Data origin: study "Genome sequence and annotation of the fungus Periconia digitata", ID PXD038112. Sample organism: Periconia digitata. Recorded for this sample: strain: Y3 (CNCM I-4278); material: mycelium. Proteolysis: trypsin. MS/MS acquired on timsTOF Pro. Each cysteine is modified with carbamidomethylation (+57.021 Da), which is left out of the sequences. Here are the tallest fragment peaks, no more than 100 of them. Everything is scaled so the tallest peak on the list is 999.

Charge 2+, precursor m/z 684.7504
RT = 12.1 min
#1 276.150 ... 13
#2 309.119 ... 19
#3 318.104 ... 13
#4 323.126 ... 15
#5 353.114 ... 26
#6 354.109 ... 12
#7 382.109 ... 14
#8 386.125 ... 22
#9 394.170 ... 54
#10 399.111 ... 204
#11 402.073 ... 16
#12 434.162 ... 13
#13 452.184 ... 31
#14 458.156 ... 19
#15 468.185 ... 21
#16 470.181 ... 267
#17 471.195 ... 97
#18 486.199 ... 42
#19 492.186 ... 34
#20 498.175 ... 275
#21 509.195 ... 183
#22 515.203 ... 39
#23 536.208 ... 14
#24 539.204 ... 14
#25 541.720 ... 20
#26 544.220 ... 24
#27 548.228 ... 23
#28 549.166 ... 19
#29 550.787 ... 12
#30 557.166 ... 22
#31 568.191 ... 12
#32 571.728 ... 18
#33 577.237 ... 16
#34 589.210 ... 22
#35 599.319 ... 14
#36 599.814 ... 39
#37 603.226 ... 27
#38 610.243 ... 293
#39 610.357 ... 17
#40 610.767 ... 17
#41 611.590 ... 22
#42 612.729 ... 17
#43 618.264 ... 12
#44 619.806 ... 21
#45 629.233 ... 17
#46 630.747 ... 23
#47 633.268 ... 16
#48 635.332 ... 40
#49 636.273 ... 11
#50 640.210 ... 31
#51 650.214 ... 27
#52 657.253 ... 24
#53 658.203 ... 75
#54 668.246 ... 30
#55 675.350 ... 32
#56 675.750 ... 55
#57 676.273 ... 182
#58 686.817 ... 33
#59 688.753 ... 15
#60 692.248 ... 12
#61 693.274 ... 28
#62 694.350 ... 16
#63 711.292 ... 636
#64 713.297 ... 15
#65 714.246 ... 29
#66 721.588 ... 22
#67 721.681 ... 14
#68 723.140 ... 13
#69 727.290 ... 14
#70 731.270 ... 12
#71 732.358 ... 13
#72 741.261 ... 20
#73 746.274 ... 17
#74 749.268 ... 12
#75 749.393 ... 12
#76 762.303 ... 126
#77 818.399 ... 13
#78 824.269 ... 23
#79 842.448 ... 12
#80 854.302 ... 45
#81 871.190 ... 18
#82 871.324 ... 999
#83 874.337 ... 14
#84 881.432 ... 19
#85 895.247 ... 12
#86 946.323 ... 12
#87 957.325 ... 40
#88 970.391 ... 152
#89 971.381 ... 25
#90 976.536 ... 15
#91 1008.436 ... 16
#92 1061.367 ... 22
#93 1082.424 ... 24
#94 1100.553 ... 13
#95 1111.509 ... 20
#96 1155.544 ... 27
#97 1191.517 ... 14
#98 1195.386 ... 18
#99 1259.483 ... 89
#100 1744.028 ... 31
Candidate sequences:
1. (pyro)-QDGDVCTTDSCK - 99%
Error: -7.8 ppm; Explained intensity: 63%; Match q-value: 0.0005; Residues the ladder does not order: G3-D4, S10-K12
Marked peaks:
394.170	y_3
399.111	b_4
470.181	a_5
498.175	b_5
509.195	y_4
571.728	y_10^2
610.243	y_5
629.233	y_11^2
640.210	b_6-H2O
658.203	b_6
675.750	precursor-H2O^2
693.274	y_6-H2O
711.292	y_6
741.261	b_7-H2O
854.302	y_7-NH3
871.324	y_7
957.325	b_9-H2O
970.391	y_8